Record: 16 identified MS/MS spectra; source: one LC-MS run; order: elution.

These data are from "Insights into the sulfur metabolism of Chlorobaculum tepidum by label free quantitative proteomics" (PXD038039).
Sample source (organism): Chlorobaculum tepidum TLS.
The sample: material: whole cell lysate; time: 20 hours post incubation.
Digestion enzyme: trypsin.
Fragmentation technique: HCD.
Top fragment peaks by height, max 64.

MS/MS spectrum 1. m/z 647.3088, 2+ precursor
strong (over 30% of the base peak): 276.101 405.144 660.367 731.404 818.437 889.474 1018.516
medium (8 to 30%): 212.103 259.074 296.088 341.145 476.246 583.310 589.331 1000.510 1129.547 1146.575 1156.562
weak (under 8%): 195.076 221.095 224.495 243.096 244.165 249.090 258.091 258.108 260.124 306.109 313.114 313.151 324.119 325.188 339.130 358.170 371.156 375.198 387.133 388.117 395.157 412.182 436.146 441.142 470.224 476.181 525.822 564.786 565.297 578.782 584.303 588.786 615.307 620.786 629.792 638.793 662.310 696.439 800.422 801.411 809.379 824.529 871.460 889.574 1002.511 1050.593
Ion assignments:
889.474	y_9
1018.516	y_10
818.437	y_8
731.404	y_7
660.367	y_6
276.101	b_2
405.144	b_3
476.246	y_4
589.331	y_5
259.074	b_2-NH3
341.145	b_3-CH4SO
212.103	b_2-CH4SO
1000.510	y_10-H2O
1129.547	y_11-NH3
1146.575	y_11
412.182	b_4-CH4SO
258.108	internal QE
258.091	b_2-H2O
375.198	y_3
476.181	b_4
615.307	prec-CH4SO²⁺
564.786	y_11-H2O²⁺
871.460	y_9-H2O
638.793	prec-NH3²⁺
800.422	y_8-H2O
388.117	b_3-NH3
387.133	b_3-H2O
358.170	y_3-NH3
801.411	y_8-NH3
Peptide: M(+15.99)QEASAAITAER (firm, 99%)
Elemental formula: C51H88N16O21S | Theoretical neutral mass: 1292.6031 Da | Protein's organism: Chlorobaculum tepidum | Neutral mass: 1292.603 Da

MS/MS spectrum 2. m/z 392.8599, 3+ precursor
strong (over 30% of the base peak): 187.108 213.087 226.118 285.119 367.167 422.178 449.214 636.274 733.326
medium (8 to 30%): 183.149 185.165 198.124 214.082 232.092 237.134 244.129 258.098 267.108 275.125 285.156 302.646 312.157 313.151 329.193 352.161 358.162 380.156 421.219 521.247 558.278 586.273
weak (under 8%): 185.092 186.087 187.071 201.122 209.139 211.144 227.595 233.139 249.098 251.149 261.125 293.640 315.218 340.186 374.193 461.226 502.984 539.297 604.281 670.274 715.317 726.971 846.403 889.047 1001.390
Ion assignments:
285.119	y_2
733.326	y_6
422.178	y_3
226.118	internal GSV-H2O
636.274	y_5
367.167	y_6²⁺
449.214	internal PDVH
213.087	internal PD
187.108	internal SV
214.082	b_3-H2O
232.092	b_3
521.247	y_4
275.125	internal HH
313.151	b_4-H2O
586.273	internal PDVHH
244.129	internal GSV
352.161	internal DVH
183.149	internal LP-CO
267.108	y_2-H2O
358.162	y_6-H2O²⁺
312.157	internal PDV
237.134	internal VH
185.092	internal PD-CO
715.317	y_6-H2O
211.144	internal LP
374.193	internal VHH
261.125	y_4²⁺
846.403	y_7
209.139	internal VH-CO
Peptide: SGSVLPDVHHE (firm, 99%)
Elemental formula: C50H77N15O18 | Theoretical neutral mass: 1175.5571 Da | Protein's organism: Chlorobaculum tepidum | Neutral mass: 1175.558 Da

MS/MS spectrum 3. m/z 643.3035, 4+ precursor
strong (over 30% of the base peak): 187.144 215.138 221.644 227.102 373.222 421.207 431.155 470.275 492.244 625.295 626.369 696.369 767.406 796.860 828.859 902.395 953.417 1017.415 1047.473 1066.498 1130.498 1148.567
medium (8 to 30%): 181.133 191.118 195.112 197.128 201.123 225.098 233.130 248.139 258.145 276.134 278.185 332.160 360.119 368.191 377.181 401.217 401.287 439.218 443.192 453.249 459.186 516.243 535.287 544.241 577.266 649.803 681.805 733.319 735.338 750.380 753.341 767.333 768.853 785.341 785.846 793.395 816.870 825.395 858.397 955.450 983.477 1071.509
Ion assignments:
828.859	y_14²⁺
1017.415	y_8
470.275	b_4
953.417	y_8-CH4SO
767.406	b_7
696.369	b_6
421.207	y_3-H2O
373.222	b_3
492.244	internal PPPEA
796.860	y_14-CH4SO²⁺
1066.498	y_9-CH4SO
1130.498	y_9
902.395	y_15²⁺
785.846	y_13²⁺ iso1
750.380	b_7-NH3
785.341	y_13²⁺
453.249	b_4-NH3
733.319	y_19³⁺
439.218	y_3
258.145	y_2-H2O
1071.509	b_10-NH3
753.341	y_13-CH4SO²⁺
Peptide: KFPPPEAFSSQSHISSM(+15.99)EQYEK (good, 90%)
Elemental formula: C114H168N28O38S | Theoretical neutral mass: 2569.1795 Da | Protein's organism: Chlorobaculum tepidum | Neutral mass: 2569.185 Da

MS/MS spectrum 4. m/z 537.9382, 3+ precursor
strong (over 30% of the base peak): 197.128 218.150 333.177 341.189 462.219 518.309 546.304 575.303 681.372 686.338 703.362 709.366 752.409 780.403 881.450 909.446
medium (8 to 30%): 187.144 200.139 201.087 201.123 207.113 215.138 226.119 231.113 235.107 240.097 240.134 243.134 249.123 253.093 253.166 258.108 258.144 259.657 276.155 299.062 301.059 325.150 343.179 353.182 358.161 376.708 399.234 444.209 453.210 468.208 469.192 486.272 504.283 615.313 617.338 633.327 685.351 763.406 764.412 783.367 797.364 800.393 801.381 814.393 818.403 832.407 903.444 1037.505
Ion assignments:
709.366	b_5
780.403	b_6
546.304	b_4
218.150	y_2
575.303	y_5
909.446	b_7
462.219	y_4
681.372	a_5
686.338	y_6-NH3
752.409	a_6
333.177	y_3
703.362	y_6
881.450	a_7
518.309	a_4
201.087	internal AE
444.209	y_4-H2O
1037.505	b_8
814.393	y_7-H2O
832.407	y_7
201.123	y_2-NH3
240.097	internal EQ-H2O
685.351	y_6-H2O
399.234	b_3
903.444	y_8
253.166	b_2-NH3
358.161	internal IED
235.107	internal YA
200.139	y_2-H2O
343.179	y_6-H2O²⁺
215.138	internal IE-CO
258.108	internal EQ
207.113	internal YA-CO
243.134	internal IE
Peptide: LREFYAEQIEDAK (firm, 99%)
Elemental formula: C72H110N18O24 | Theoretical neutral mass: 1610.7940 Da | Protein's organism: Chlorobaculum tepidum | Neutral mass: 1610.793 Da

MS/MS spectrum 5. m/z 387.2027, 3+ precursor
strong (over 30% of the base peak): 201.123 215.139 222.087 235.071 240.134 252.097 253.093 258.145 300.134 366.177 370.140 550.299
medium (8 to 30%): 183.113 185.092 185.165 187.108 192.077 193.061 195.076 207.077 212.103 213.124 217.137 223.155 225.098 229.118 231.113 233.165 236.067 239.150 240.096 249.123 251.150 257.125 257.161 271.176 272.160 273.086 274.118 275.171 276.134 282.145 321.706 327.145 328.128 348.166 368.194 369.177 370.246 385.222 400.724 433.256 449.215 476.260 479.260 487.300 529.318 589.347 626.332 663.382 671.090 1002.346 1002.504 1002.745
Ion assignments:
258.145	y_2-NH3
550.299	y_4
663.382	y_5
217.137	a_2
257.161	y_2-H2O
275.171	y_2
385.222	y_3-H2O
400.724	y_6²⁺
Peptide: MLDHLFQQK (good, 90%)
Elemental formula: C52H82N14O14S | Theoretical neutral mass: 1158.5856 Da | Protein's organism: Chlorobaculum tepidum | Neutral mass: 1158.586 Da

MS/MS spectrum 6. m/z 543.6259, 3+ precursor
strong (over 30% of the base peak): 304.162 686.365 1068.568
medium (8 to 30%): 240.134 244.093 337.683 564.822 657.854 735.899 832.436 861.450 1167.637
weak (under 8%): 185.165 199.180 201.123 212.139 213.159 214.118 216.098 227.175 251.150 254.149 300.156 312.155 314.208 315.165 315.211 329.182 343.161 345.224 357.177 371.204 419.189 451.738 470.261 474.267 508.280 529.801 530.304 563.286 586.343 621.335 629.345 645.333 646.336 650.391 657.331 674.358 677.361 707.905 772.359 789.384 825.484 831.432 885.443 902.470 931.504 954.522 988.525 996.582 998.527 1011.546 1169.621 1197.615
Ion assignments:
686.365	y_12²⁺
304.162	y_2
735.899	y_13²⁺
337.683	y_5²⁺
657.854	y_11²⁺
564.822	y_9²⁺
240.134	b_3-H2O
244.093	internal GGE
199.180	internal IL-CO
508.280	y_8²⁺
674.358	y_5
885.443	y_7-NH3
371.204	internal DVR
201.123	internal TV
772.359	y_6-NH3
357.177	internal GGEI
998.527	y_8-NH3
451.738	y_7²⁺
629.345	y_10²⁺
419.189	y_3
789.384	y_6
227.175	internal IL
343.161	internal VGGE
677.361	y_12-H2O²⁺
657.331	y_5-NH3
902.470	y_7
315.165	b_4
214.118	internal VGG
300.156	internal GEI
Peptide: GTVGGEILLDVRDER (firm, 99%)
Elemental formula: C68H117N21O25 | Theoretical neutral mass: 1627.8529 Da | Protein's organism: Chlorobaculum tepidum | Neutral mass: 1627.856 Da

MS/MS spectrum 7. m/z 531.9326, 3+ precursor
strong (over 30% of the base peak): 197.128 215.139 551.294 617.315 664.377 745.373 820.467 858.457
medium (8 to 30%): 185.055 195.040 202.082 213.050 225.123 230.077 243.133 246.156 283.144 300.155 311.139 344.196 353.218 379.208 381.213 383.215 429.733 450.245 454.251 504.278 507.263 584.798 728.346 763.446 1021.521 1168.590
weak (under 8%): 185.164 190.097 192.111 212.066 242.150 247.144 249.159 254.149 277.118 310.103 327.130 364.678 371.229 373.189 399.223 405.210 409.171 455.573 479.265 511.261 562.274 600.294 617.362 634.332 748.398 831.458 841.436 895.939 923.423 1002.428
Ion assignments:
617.315	y_5
745.373	y_6
858.457	y_7
1021.521	y_8
454.251	y_4
1168.590	y_9
383.215	y_3
230.077	b_2
344.196	internal PVF
584.798	y_9²⁺
507.263	internal PVFY
213.050	b_2-NH3
429.733	y_7²⁺
202.082	a_2
728.346	y_6-NH3
246.156	y_2
455.573	y_11³⁺
310.103	b_3-NH3
364.678	y_6-NH3²⁺
405.210	internal YLQ
212.066	b_2-H2O
634.332	y_10²⁺
748.398	internal PVFYLQ
511.261	y_8²⁺
409.171	b_4-NH3
327.130	b_3
841.436	y_7-NH3
373.189	y_6²⁺
600.294	y_5-NH3
192.111	y_3²⁺
Peptide: DNPVFYLQYAHAR (firm, 99%)
Elemental formula: C74H104N20O20 | Theoretical neutral mass: 1592.7736 Da | Protein's organism: Chlorobaculum tepidum | Neutral mass: 1592.776 Da
Probably co-isolated: ELGVITAGFR, charge 2, m/z 531.80; its peaks: b_2 243.133, b_3 300.155, y_3 379.208, b_4 399.223, y_4 450.245, y_5 551.294, y_6 664.377, y_7 763.446, y_8 820.467

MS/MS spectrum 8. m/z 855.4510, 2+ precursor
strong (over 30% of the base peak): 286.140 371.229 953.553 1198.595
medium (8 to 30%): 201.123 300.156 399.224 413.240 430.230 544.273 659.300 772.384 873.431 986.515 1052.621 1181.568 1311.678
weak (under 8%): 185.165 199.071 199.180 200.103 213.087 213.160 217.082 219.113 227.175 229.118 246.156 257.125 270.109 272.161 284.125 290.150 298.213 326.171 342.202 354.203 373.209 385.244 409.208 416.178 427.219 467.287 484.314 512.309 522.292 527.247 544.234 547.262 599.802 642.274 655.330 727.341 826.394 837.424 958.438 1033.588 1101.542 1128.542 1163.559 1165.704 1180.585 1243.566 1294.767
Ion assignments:
1198.595	y_11
286.140	b_3
371.229	a_4
399.224	b_4
544.273	y_5
659.300	y_6
300.156	internal ADI
201.123	internal DI-CO
1181.568	y_11-NH3
986.515	y_9
1311.678	y_12
430.230	y_4
873.431	y_8
772.384	y_7
413.240	internal ADII
1180.585	y_11-H2O
213.087	internal PD
326.171	internal IPD
1101.542	y_10
229.118	internal DI
227.175	internal II
373.209	y_3
427.219	internal PDLT
342.202	internal DII
642.274	y_6-NH3
199.180	internal II-CO
1033.588	b_10-H2O
655.330	internal PDLTID
527.247	y_5-NH3
599.802	y_11²⁺
512.309	b_5
484.314	a_5
284.125	internal GPE
Peptide: VADIIPDLTIDNGPEK (firm, 99%)
Elemental formula: C75H124N18O27 | Theoretical neutral mass: 1708.8883 Da | Protein's organism: Chlorobaculum tepidum | Neutral mass: 1708.887 Da
Probably co-isolated: DTAQQIVPGVQNLIGR, charge 2, m/z 854.97; its peaks: b_2 217.082, b_4 416.178, b_5 544.234, y_9 953.553, y_10 1052.621, y_11 1165.704

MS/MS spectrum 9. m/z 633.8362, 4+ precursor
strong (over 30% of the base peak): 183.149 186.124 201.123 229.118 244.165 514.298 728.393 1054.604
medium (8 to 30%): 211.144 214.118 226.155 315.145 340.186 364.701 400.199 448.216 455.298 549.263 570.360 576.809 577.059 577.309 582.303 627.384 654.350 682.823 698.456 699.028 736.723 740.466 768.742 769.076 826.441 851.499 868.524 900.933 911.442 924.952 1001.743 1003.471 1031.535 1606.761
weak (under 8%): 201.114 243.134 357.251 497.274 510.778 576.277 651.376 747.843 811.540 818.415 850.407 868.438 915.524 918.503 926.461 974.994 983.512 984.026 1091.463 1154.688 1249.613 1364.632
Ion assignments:
244.165	y_2
201.123	a_2
229.118	b_2
769.076	y_21³⁺ iso1
214.118	internal GGV
698.456	y_7
226.155	y_2-H2O
577.309	y_21⁴⁺ iso2
570.360	y_6
577.059	y_21⁴⁺ iso1
576.809	y_21⁴⁺
768.742	y_21³⁺
340.186	internal EPL
654.350	internal PLEEGK
651.376	y_12²⁺
811.540	y_8
1154.688	y_11
357.251	y_3
918.503	y_17²⁺
Peptide: VEPLEEGKGYEFVDEIKGGVIPK (good, 90%)
Elemental formula: C116H182N26O37 | Theoretical neutral mass: 2531.3159 Da | Protein's organism: Chlorobaculum tepidum | Neutral mass: 2531.316 Da

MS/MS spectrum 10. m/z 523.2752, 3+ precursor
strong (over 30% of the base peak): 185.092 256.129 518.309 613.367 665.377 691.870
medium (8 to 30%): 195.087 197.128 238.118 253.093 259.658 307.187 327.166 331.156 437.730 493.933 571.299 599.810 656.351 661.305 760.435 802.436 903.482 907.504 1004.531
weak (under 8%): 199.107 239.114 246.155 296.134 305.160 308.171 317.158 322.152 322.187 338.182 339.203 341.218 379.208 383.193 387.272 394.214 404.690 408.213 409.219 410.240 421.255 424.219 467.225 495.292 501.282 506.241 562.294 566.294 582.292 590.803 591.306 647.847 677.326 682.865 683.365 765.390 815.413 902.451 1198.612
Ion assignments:
613.367	y_5
331.156	b_6²⁺
760.435	y_6
907.504	y_7
253.093	b_2
661.305	b_6
307.187	y_5²⁺
404.690	b_7²⁺
506.241	b_5-H2O
387.272	y_3
322.152	b_6-H2O²⁺
Peptide: DHGTLHFFPEVIR (good, 90%)
Elemental formula: C73H106N20O19 | Theoretical neutral mass: 1566.7943 Da | Protein's organism: Chlorobaculum tepidum | Neutral mass: 1566.804 Da

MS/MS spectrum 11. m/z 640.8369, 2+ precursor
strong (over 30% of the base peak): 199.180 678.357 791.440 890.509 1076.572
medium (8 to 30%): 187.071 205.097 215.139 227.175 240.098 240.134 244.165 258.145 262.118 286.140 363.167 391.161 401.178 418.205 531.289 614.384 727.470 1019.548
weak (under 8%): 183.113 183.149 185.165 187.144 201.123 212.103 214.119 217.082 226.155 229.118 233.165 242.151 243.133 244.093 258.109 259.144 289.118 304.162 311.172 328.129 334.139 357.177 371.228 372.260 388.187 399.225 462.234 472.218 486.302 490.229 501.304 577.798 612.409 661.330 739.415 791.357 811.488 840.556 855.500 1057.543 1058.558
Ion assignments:
791.440	y_6
678.357	y_5
890.509	y_7
1076.572	y_9
205.097	b_2
531.289	y_4
187.071	internal GE
262.118	b_3
286.140	internal GEV
418.205	y_3
1019.548	y_8
391.161	b_4
363.167	a_4
401.178	y_3-NH3
201.123	internal EV-CO
304.162	y_2
462.234	a_5
399.225	internal GEVL
229.118	internal EV
1058.558	y_9-H2O
490.229	b_5
244.093	internal NE
357.177	internal LNE
661.330	y_5-NH3
334.139	internal FGE
472.218	b_5-H2O
Peptide: GFGEVLFLNER (firm, 99%)
Elemental formula: C59H89N15O17 | Theoretical neutral mass: 1279.6561 Da | Protein's organism: Chlorobaculum tepidum | Neutral mass: 1279.659 Da
Probably co-isolated: LLEQEGYKPVNVDTMLLLEKPK, charge 4, m/z 640.10; its peaks: b_2 227.175, y_2 244.165, y_3 372.260, y_4 501.304, y_5 614.384, y_6 727.470, y_7 840.556

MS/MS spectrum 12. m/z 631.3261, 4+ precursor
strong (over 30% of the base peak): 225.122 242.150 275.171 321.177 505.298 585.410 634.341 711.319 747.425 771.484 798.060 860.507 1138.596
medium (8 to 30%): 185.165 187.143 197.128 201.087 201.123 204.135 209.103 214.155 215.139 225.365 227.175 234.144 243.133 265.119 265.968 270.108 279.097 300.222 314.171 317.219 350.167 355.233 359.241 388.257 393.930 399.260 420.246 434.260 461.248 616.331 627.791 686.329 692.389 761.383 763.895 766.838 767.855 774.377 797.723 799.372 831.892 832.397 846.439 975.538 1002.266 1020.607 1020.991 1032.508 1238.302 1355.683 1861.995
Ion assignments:
634.341	y_6
242.150	b_2
321.177	y_3
747.425	y_7
505.298	y_5
225.122	b_2-NH3
860.507	y_8
1138.596	y_10
201.123	internal IS
234.144	y_2
975.538	y_9
832.397	b_14²⁺ iso1
616.331	y_6-H2O
209.103	internal AH
355.233	b_3
243.133	internal LE
201.087	internal EA
831.892	b_14²⁺
314.171	internal LEA
774.377	b_13²⁺
279.097	internal YD
215.139	internal LE-CO
214.155	a_2
227.175	internal LL
434.260	y_4
Peptide: LQLQAHFSDKSEYDLLEAISSK (firm, 99%)
Elemental formula: C112H176N28O38 | Theoretical neutral mass: 2521.2700 Da | Protein's organism: Chlorobaculum tepidum | Neutral mass: 2521.275 Da

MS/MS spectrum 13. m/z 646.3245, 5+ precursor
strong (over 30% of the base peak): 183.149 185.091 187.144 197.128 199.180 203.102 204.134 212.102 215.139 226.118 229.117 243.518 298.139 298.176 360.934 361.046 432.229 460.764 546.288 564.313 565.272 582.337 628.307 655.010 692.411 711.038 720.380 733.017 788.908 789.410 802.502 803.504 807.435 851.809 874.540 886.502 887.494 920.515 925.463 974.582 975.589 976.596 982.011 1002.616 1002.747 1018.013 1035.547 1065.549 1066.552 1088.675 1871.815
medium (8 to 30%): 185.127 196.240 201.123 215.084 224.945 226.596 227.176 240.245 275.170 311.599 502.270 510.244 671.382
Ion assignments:
692.411	y_5
720.380	y_12²⁺
564.313	y_4
789.410	y_13²⁺ iso1
1065.549	y_19²⁺
460.764	y_7²⁺
920.515	y_7
807.435	y_6
788.908	y_13²⁺
1035.547	y_8
215.084	b_2-H2O
Peptide: MTVM(+15.99)VDYKNPALGSQHSGLFDLDKEFLR (good, 85%) or something else (speculative, 15%)
Elemental formula: C143H223N37O44S2 | Theoretical neutral mass: 3226.5791 Da | Protein's organism: Chlorobaculum tepidum | Neutral mass: 3226.586 Da

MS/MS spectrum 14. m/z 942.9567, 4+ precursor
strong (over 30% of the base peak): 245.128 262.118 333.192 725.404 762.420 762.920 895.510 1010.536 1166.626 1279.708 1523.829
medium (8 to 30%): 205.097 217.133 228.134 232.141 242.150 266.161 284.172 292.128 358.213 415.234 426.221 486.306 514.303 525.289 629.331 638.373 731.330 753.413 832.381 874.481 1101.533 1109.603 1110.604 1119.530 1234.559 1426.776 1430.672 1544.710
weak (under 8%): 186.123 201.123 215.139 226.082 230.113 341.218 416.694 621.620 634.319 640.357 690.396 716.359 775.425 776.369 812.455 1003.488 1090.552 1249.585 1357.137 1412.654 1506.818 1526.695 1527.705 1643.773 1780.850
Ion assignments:
832.381	y_8
284.172	y_2
1544.710	y_15
1430.672	y_14
1119.530	y_11
731.330	y_7
1234.559	y_12
242.150	b_3
266.161	y_2-H2O
1643.773	y_16
1527.705	y_15-NH3
1526.695	y_15-H2O
634.319	b_6
1412.654	y_14-H2O
416.694	y_8²⁺
1780.850	y_17
Peptide: IGATYQLVQNM(+15.99)TLGATYFHVNPVDSSLTGSTSDHK (good, 90%)
Elemental formula: C164H254N44O56S | Theoretical neutral mass: 3767.8101 Da | Protein's organism: Chlorobaculum tepidum | Neutral mass: 3767.798 Da

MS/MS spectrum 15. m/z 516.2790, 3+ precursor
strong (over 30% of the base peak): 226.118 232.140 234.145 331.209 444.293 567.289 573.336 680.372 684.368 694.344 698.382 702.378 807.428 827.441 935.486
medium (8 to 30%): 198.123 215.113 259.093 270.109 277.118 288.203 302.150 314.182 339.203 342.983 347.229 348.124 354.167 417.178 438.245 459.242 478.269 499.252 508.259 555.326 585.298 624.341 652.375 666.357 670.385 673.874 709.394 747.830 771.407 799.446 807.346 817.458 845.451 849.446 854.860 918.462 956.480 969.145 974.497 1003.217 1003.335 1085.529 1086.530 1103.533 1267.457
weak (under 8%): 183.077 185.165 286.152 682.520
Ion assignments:
331.209	y_3
573.336	y_5
444.293	y_4
680.372	b_6-H2O
567.289	b_5-H2O
702.378	y_6
232.140	y_2
827.441	b_7-H2O
698.382	b_6
684.368	y_6-H2O
1103.533	b_9
673.874	y_11²⁺
956.480	b_8-H2O
849.446	y_7
974.497	b_8
670.385	a_6
845.451	b_7
1085.529	b_9-H2O
277.118	internal FE
215.113	y_2-NH3
438.245	b_4-H2O
314.182	y_3-NH3
585.298	b_5
555.326	y_5-H2O
624.341	y_10²⁺
817.458	a_7
259.093	internal EE
709.394	y_12²⁺
183.077	b_2-H2O
286.152	internal RE
Peptide: EAVRELFEEIVGR (firm, 99%)
Elemental formula: C68H111N19O22 | Theoretical neutral mass: 1545.8151 Da | Protein's organism: Chlorobaculum tepidum | Neutral mass: 1545.815 Da

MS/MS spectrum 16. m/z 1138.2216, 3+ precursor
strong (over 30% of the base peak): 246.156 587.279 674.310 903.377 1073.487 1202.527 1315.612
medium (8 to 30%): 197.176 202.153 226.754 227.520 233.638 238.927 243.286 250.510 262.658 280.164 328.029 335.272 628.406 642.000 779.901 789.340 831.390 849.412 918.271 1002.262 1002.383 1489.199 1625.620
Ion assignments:
246.156	y_2
674.310	y_6
1073.487	y_10
587.279	y_5
1202.527	y_11
1315.612	y_12
903.377	y_8
789.340	y_7
849.412	b_8
Peptide: AINSYNSVTSQPVTLVYM(+15.99)LLEGINDSPEDAR (good, 90%)
Elemental formula: C147H234N38O53S | Theoretical neutral mass: 3411.6504 Da | Protein's organism: Chlorobaculum tepidum | Neutral mass: 3411.643 Da